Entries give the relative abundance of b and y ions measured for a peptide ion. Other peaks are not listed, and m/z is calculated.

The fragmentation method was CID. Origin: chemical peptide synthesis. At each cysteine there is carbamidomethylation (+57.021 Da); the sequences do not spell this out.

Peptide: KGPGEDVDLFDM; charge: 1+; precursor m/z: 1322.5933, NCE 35
```
- 412.15,1 "y3"
- 469.24,3 "b5"
- 525.24,1 "y4"
- 584.27,13 "b6"
- 640.26,1 "y5"
- 683.34,12 "b7"
- 739.33,1 "y6"
- 798.36,40 "b8"
- 854.36,1 "y7"
- 911.45,24 "b9"
- 983.40,1 "y8"
- 1040.42,7 "y9"
- 1058.52,43 "b10"
- 1137.48,28 "y10"
- 1173.54,100 "b11"
- 1194.50,45 "y11"
```

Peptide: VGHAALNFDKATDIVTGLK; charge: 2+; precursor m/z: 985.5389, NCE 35
```
- 294.16,7 "b3"
- 317.22,10 "y3"
- 365.19,21 "b4"
- 418.27,37 "y4"
- 436.23,24 "b5"
- 459.27,2 "y9++"
- 463.23,1 "b9++"
- 517.33,26 "y5"
- 523.32,1 "y10++"
- 527.28,2 "b10++"
- 549.31,49 "b6"
- 613.32,2 "b12++"
- 630.42,78 "y6"
- 654.36,5 "y12++"
- 663.36,37 "b7"
- 670.83,11 "b13++"
- 711.39,5 "y13++"
- 727.38,16 "b14++"
- 745.45,15 "y7"
- 776.91,25 "b15++"
- 803.45,17 "y15++"
- 810.43,34 "b8"
- 827.43,16 "b16++"
- 838.96,44 "y16++"
- 846.49,37 "y8"
- 855.94,48 "b17++"
- 907.49,93 "y17++"
- 912.49,49 "b18++"
- 917.53,51 "y9"
- 925.45,81 "b9"
- 1045.63,93 "y10"
- 1053.55,27 "b10"
- 1124.58,18 "b11"
- 1160.65,48 "y11"
- 1225.63,10 "b12"
- 1307.72,73 "y12"
- 1340.66,82 "b13"
- 1421.76,100 "y13"
- 1453.74,28 "b14"
- 1534.85,50 "y14"
- 1552.81,37 "b15"
- 1605.88,39 "y15"
- 1653.86,13 "b16"
- 1676.92,12 "y16"
- 1710.88,5 "b17"
- 1823.96,4 "b18"
```

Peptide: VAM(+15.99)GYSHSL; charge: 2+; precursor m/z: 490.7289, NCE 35
```
- 171.11,9 "b2"
- 219.13,5 "y2"
- 222.12,1 "y4++"
- 318.15,6 "b3"
- 332.16,1 "y6++"
- 356.19,5 "y3"
- 375.17,6 "b4"
- 381.67,2 "b7++"
- 405.68,100 "y7++"
- 425.18,28 "b8++"
- 441.19,27 "y8++"
- 443.22,18 "y4"
- 538.23,9 "b5"
- 606.29,10 "y5"
- 625.27,1 "b6"
- 663.31,58 "y6"
- 762.32,5 "b7"
- 810.35,42 "y7"
- 849.36,3 "b8"
- 881.38,9 "y8"
```

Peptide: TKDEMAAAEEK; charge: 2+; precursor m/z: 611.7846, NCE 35
```
- 230.15,14 "b2"
- 274.14,1 "y5++"
- 276.16,10 "y2"
- 303.13,1 "b5++"
- 345.18,8 "b3"
- 374.17,1 "b7++"
- 375.18,1 "y7++"
- 405.20,7 "y3"
- 474.21,7 "b9++"
- 474.22,7 "b4"
- 476.24,22 "y4"
- 497.21,5 "y9++"
- 547.27,30 "y5"
- 561.26,16 "y10++"
- 605.26,6 "b5"
- 618.31,6 "y6"
- 676.30,10 "b6"
- 747.33,10 "b7"
- 749.35,26 "y7"
- 818.37,11 "b8"
- 878.39,25 "y8"
- 947.41,17 "b9"
- 993.42,100 "y9"
- 1076.46,15 "b10"
- 1121.51,1 "y10"
```

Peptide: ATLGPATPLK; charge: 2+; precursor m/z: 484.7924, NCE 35
```
- 147.11,2 "y1"
- 173.09,11 "b2"
- 260.20,1 "y2"
- 265.17,1 "y5++"
- 286.18,2 "b3"
- 313.70,12 "y6++"
- 342.21,1 "y7++"
- 343.20,33 "b4"
- 357.25,24 "y3"
- 398.75,100 "y8++"
- 440.25,1 "b5"
- 449.27,9 "y9++"
- 458.30,7 "y4"
- 511.29,4 "b6"
- 529.33,1 "y5"
- 612.34,13 "b7"
- 626.39,75 "y6"
- 683.41,84 "y7"
- 709.39,1 "b8"
- 796.49,48 "y8"
- 822.47,5 "b9"
- 897.54,1 "y9"
```